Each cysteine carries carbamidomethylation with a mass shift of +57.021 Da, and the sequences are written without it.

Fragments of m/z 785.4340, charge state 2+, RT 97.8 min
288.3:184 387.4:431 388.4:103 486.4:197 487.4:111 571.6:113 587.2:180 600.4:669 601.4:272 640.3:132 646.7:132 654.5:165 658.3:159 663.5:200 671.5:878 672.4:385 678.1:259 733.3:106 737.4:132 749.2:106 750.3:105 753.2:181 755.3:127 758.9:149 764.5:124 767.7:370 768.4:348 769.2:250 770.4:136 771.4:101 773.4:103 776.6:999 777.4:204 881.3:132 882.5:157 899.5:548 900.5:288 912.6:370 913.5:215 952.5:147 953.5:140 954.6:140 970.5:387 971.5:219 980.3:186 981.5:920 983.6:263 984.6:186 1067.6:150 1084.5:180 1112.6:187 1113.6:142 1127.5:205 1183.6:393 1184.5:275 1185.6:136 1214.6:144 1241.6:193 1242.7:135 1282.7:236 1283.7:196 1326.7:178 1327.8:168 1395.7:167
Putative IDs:
  SQIEEAQLANVVLR	0.99
Molecular formula: C67H116N20O23
Bonds covered: 11 of 13
Protein match: Extended synaptotagmin-2 (CGI_10009135, K1R835)
Taxon: Magallana gigas
Measured neutral mass: 1568.853 Da
Order taken from the database: S1-Q2, Q7-L8
Assignments: {"776.6": "parent-H2O++", "671.5": "y6", "600.4": "y5", "899.5": "b8", "387.4": "y3", "1183.6": "b11", "970.5": "b9", "672.4": "y6 M+1", "912.6": "y8", "768.4": "b7-H2O", "900.5": "b8 M+1", "1184.5": "b11 M+1", "601.4": "y5 M+1", "983.6": "y9", "678.1": "y12++", "1282.7": "b12", "971.5": "b9 M+1", "913.5": "y8 M+1", "486.4": "y4", "1283.7": "b12 M+1", "1241.6": "y11", "1112.6": "y10", "984.6": "y9 M+1", "288.3": "y2", "587.2": "b5", "1084.5": "b10", "1395.7": "b13", "658.3": "b6", "882.5": "b8-NH3", "1067.6": "b10-NH3", "952.5": "b9-H2O", "1113.6": "y10 M+1", "1242.7": "y11 M+1", "640.3": "b6-H2O", "388.4": "y3 M+1"}

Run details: Sample species: Magallana gigas. Recorded for this sample: material: gill mitochondria; extract: phosphoprotein-enriched mitochondrial proteins. Protease for the digest: trypsin. Tandem mass spectra were obtained by CID. The fragment scans are low resolution (about ±0.5 m/z).